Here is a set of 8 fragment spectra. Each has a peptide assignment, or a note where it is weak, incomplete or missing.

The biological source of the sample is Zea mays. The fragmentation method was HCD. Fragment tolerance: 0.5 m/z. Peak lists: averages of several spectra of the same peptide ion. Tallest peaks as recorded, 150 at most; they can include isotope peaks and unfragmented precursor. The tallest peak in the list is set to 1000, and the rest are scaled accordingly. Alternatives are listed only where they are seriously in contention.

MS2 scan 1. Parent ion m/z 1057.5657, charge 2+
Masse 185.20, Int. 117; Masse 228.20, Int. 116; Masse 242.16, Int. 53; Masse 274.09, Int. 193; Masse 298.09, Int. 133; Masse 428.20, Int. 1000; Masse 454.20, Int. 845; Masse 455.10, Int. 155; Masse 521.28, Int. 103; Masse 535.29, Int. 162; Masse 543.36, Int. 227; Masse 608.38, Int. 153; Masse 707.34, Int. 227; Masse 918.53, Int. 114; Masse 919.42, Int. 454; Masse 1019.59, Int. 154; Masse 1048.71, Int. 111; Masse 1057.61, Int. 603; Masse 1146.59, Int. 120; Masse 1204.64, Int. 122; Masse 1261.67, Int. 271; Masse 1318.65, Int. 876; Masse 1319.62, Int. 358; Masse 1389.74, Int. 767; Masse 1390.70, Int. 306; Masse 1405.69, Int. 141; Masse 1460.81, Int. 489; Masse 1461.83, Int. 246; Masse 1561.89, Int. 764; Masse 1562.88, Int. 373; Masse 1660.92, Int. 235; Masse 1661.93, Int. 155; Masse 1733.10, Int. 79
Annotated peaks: 428.20: y(4), 454.20: b(5), 455.10: b(5) isotope, 535.29: b(6)-H2O, 543.36: y(5), 707.34: b(8)-H2O, 918.53: y(8), 1019.59: y(9), 1048.71: precursor-H2O++, 1204.64: y(11), 1261.67: y(12), 1318.65: y(13), 1319.62: y(13) isotope, 1389.74: y(14), 1390.70: y(14) isotope, 1460.81: y(15), 1461.83: y(15) isotope, 1561.89: y(16), 1562.88: y(16) isotope, 1660.92: y(17), 1661.93: y(17) isotope
Assignment: PLTAAVTAAGGNATYVLDGVPR
Posterior probability: 0.99
Close rivals: none in contention

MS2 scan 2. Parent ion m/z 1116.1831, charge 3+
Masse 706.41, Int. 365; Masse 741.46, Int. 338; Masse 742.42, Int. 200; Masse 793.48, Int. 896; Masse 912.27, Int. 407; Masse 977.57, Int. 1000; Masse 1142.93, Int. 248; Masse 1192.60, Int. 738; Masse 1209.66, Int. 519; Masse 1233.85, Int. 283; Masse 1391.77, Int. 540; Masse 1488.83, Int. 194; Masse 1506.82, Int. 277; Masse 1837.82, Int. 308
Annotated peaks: 706.41: y(6), 793.48: y(7), 912.27: b(15)-H2O++, 977.57: y(9), 1142.93: y(20)++, 1192.60: b(10)-NH3, 1209.66: b(10), 1233.85: b(21)-NH3++, 1391.77: y(13), 1488.83: y(14)-H2O or y(26)++, 1506.82: y(14), 1837.82: y(17)
Assignment: QQLVHDDLLFHYSDQ[+0.9840]DLADDLASSEESVR
Posterior probability: 0.60
Close rivals: Q[+0.9840]QLVHDDLLFHYSDQDLADDLASSEESVR (0.15); QQ[+0.9840]LVHDDLLFHYSDQDLADDLASSEESVR (0.10)
Same sequence; the site is what is uncertain.

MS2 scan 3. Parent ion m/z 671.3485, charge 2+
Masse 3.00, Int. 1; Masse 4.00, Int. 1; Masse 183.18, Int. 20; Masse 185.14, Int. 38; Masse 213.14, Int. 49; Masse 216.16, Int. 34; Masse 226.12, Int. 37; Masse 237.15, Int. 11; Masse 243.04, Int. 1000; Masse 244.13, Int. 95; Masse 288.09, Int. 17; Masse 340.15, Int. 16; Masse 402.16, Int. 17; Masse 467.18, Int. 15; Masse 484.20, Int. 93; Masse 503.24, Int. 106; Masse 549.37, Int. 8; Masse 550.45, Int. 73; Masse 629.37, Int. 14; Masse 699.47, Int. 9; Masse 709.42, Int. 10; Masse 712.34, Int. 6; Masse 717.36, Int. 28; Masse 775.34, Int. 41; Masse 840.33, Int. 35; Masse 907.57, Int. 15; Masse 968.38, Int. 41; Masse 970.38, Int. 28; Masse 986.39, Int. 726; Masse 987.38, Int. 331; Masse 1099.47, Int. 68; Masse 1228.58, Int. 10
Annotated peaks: 226.12: b(2)-NH3, 243.04: b(2), 503.24: y(4), 550.45: y(10)++, 717.36: y(6), 968.38: y(9)-H2O, 986.39: y(9), 987.38: y(9) isotope, 1099.47: y(10)
Assignment: LEIPDGDVLENK
Posterior probability: 0.90
Close rivals: none in contention

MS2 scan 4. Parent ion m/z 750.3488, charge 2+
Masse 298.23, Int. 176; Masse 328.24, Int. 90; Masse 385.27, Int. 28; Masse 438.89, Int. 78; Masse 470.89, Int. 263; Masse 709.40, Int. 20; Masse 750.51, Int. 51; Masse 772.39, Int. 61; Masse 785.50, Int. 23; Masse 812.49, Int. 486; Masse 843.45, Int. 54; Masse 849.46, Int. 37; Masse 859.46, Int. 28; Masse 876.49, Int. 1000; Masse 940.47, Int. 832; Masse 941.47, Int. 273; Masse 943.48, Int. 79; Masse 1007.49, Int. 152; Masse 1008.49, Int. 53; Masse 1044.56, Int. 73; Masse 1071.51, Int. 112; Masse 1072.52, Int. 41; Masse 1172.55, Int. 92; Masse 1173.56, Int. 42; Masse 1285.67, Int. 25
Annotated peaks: 328.24: b(3), 470.89: y(8)++, 772.39: y(6), 843.45: y(7), 940.47: y(8), 941.47: y(8) isotope, 1071.51: y(9), 1072.52: y(9) isotope, 1172.55: y(10), 1173.56: y(10) isotope, 1285.67: y(11)
Assignment: LTLTMPASM[+15.9949]SM[+15.9949]ER
Posterior probability: 0.99
Close rivals: none in contention

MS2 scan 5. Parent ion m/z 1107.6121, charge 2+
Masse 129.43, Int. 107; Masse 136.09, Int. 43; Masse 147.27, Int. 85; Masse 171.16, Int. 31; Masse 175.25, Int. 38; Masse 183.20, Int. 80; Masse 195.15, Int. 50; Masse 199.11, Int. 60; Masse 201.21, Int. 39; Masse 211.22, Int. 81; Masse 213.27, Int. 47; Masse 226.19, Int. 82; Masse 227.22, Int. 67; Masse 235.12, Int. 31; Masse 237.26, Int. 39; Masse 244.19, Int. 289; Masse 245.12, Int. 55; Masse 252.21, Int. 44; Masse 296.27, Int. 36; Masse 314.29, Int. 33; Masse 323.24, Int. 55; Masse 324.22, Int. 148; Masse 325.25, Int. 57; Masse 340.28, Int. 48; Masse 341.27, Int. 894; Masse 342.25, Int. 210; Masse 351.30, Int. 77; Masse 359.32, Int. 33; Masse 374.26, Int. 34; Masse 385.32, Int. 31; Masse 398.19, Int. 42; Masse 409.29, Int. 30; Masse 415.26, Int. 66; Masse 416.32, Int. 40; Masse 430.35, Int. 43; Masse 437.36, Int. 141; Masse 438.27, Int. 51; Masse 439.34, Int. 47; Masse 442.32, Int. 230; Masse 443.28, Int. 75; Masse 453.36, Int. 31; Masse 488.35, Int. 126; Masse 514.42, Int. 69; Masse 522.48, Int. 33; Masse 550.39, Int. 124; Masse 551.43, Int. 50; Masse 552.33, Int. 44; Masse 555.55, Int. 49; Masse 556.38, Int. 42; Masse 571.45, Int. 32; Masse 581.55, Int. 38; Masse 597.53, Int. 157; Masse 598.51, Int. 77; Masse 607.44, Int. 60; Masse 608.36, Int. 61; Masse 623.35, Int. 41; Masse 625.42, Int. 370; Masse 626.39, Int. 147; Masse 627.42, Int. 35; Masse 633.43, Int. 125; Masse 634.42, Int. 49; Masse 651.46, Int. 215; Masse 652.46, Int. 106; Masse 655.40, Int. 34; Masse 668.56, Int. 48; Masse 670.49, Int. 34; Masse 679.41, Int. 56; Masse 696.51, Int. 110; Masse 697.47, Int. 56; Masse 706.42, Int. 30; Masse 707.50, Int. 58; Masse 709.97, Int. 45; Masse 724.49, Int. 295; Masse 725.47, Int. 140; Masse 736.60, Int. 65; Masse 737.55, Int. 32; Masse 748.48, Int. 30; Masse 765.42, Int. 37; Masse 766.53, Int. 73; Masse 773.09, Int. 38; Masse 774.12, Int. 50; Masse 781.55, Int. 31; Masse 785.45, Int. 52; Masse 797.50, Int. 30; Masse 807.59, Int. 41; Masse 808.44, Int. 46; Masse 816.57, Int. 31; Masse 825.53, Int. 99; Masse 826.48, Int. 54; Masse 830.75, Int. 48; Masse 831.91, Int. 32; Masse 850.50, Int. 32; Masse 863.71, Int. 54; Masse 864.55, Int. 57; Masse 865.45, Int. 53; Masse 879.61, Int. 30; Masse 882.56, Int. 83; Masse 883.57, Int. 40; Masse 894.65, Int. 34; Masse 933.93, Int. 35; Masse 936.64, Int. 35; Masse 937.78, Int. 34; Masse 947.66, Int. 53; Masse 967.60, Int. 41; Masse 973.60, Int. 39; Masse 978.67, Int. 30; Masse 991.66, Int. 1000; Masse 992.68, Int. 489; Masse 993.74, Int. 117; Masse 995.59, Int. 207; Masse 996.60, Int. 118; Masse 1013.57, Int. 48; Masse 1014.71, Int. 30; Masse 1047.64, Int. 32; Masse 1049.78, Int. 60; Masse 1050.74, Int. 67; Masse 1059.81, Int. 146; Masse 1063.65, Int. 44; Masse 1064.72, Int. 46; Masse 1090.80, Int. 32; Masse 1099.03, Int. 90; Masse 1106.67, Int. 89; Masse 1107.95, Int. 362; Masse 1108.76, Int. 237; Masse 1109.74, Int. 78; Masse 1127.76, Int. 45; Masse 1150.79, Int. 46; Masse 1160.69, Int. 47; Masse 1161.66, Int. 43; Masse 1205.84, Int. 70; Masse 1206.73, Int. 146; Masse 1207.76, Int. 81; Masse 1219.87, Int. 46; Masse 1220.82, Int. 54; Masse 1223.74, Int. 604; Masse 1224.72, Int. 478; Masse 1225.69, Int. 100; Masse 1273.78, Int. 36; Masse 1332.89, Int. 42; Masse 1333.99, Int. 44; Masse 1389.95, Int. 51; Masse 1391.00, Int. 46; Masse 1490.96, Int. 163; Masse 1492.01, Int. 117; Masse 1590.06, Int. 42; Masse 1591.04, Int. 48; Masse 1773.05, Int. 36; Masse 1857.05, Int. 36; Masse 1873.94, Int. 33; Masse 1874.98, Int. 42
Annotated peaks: 136.09: immonium Y, 147.27: y(1), 183.20: a(2), 211.22: b(2), 226.19: y(2)-H2O, 244.19: y(2), 324.22: y(3)-NH3, 341.27: y(3), 374.26: b(3), 442.32: y(4), 443.28: y(4) isotope, 488.35: b(4), 555.55: y(5), 597.53: a(5), 607.44: b(5)-H2O, 608.36: b(5)-NH3, 625.42: b(5), 626.39: b(5) isotope, 651.46: y(6)-NH3, 652.46: y(6)-NH3 isotope, 668.56: y(6), 696.51: a(6), 706.42: b(6)-H2O, 707.50: b(6)-NH3, 724.49: b(6), 725.47: b(6) isotope, 807.59: b(7)-H2O, 808.44: b(7)-NH3, 825.53: b(7), 826.48: b(7) isotope, 864.55: b(8)-H2O, 882.56: b(8), 883.57: b(8) isotope, 894.65: y(8), 967.60: a(9), 978.67: b(9)-NH3, 991.66: y(9), 992.68: y(9) isotope, 995.59: b(9), 996.60: b(9) isotope, 1099.03: precursor-H2O++, 1206.73: b(11)-NH3, 1207.76: b(11)-NH3 isotope, 1219.87: y(11), 1223.74: b(11), 1224.72: b(11) isotope, 1332.89: y(12), 1333.99: y(12) isotope, 1389.95: y(13), 1391.00: y(13) isotope, 1490.96: y(14), 1492.01: y(14) isotope, 1590.06: y(15), 1591.04: y(15) isotope, 1773.05: b(16), 1857.05: b(17)-NH3
Assignment: PIYNHVTGLLDPPELITPPK
Posterior probability: 0.99
Close rivals: none in contention

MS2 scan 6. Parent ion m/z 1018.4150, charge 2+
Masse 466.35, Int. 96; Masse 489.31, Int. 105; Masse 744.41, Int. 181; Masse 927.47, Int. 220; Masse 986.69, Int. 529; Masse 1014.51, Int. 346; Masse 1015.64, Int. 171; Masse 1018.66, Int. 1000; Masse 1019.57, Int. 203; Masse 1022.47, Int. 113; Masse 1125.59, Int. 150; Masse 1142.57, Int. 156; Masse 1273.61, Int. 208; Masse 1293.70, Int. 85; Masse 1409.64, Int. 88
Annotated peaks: 927.47: y(8), 1014.51: y(9), 1015.64: y(9) isotope, 1022.47: b(9), 1125.59: y(10)-NH3, 1142.57: y(10), 1273.61: y(11), 1293.70: b(12)
Assignment: PGM[+15.9949]SDQMMQSAIDYAC[+57.0215]SK
Posterior probability: 0.65
Close rivals: PGMSDQM[+15.9949]MQSAIDYAC[+57.0215]SK (0.20)
Same sequence; the site is what is uncertain.

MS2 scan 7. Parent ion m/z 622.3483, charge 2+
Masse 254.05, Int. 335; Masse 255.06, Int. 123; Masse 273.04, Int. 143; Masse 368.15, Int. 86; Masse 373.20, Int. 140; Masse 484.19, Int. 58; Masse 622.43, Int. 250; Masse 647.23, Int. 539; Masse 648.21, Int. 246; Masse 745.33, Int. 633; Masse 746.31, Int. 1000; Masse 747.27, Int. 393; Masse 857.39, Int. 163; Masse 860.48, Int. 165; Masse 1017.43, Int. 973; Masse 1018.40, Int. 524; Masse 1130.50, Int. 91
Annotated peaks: 368.15: b(4)-NH3, 647.23: y(6), 648.21: y(6) isotope, 746.31: y(7), 747.27: y(7) isotope, 1017.43: y(10), 1018.40: y(10) isotope, 1130.50: y(11)
Assignment: LLGTIVEGGQEK
Posterior probability: 0.90
Close rivals: none in contention

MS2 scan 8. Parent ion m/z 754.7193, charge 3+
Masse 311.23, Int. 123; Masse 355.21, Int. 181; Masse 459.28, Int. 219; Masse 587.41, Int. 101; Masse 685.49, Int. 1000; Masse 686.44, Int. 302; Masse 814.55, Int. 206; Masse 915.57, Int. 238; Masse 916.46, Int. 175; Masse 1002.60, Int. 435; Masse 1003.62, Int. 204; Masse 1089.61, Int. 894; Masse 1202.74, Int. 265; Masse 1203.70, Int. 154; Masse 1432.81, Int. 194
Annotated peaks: 355.21: b(3), 587.41: b(10)++, 685.49: y(5), 686.44: y(5) isotope, 814.55: y(6), 915.57: y(7), 916.46: y(7) isotope, 1002.60: y(8), 1003.62: y(8) isotope, 1089.61: y(9), 1202.74: y(10), 1203.70: y(10) isotope, 1432.81: y(12)
Assignment: LQLQSLM[+15.9949]ETLSSTEPHYIR
Posterior probability: 0.90
Close rivals: none in contention